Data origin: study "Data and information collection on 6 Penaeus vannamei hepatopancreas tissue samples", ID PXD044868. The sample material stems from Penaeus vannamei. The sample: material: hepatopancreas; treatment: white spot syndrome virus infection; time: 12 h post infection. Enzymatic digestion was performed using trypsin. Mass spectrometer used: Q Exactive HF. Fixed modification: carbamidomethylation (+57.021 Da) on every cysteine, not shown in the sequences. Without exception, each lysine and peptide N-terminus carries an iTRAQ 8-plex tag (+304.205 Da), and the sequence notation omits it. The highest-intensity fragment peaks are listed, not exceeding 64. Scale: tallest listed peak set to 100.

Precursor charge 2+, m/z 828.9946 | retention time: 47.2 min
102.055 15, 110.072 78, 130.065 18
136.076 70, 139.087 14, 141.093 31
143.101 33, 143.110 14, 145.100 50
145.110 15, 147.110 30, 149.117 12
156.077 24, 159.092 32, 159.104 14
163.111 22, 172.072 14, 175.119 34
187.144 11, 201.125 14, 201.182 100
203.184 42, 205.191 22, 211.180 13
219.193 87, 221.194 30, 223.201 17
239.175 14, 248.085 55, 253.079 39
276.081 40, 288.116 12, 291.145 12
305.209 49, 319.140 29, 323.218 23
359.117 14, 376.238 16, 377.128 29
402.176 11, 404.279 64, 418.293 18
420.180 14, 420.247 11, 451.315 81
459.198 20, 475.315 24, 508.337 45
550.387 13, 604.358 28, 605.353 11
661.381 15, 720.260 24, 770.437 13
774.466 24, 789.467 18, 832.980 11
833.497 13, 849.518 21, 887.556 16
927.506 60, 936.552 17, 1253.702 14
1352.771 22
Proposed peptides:
- VAEGLLFDGK 0.99
PTMs: only the fixed ones
Theoretical neutral mass: 1655.9708 Da
Matched intensity: 19%
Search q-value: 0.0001
Taxon: Penaeus vannamei
Measured neutral mass: 1655.975 Da
Stretches of unproven order: F7-D8
Explained peaks: y(1)+ at 451.315, b(1)+ at 404.279, y(2)+ at 508.337, b(3)+ at 604.358, b(5)+ at 774.466, b(2)+ at 475.315, b(6)+ at 887.556, immonium E at 102.055, b(4)+ at 661.381, y(9)+ at 1253.702, y(4)+ at 770.437, y(3)-H2O+ at 605.353